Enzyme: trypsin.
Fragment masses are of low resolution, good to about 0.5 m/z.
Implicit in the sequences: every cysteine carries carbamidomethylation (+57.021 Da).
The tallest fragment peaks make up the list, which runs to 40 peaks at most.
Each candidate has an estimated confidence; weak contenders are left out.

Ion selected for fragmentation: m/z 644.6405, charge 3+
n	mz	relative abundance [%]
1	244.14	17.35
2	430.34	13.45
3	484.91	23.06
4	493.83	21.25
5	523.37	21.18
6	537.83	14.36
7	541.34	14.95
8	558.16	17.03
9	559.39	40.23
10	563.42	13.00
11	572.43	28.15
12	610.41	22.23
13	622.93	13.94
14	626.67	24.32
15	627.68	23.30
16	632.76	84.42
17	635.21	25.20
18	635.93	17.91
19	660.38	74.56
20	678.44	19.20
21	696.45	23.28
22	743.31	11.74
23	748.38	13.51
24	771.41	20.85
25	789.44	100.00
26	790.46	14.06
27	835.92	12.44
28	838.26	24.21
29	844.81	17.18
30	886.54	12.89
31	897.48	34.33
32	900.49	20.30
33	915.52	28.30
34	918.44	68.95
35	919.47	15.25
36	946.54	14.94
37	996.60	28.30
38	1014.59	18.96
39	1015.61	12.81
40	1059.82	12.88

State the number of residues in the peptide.
18 amino acid residues.

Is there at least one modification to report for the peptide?
Negative.

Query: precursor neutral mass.
1930.900 Da, found by subtracting 1.00728 from the m/z and multiplying the difference by 3.

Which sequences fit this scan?
EKLGISDGDVEETEDAPK - 0.99

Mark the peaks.
m/z 244.14: y2
m/z 430.34: y4
m/z 523.37: b5-H2O
m/z 541.34: b5 or y5-H2O
m/z 559.39: y5
m/z 563.42: b11-H2O++
m/z 572.43: b11++
m/z 610.41: b6-H2O
m/z 660.38: y6
m/z 678.44: b13-H2O++
m/z 696.45: y13++
m/z 771.41: y7-H2O
m/z 789.44: y7
m/z 790.46: y7 iso1
m/z 835.92: b16-H2O++
m/z 838.26: y16++
m/z 844.81: b16++
m/z 897.48: b9-H2O
m/z 900.49: y8-H2O
m/z 915.52: b9
m/z 918.44: y8
m/z 919.47: y8 iso1
m/z 996.60: b10-H2O
m/z 1014.59: b10
m/z 1015.61: b10 iso1

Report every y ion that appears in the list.
y2, y4, y5, y6, y7, y8, y13 and y16.

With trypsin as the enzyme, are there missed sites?
n = 1; after K2.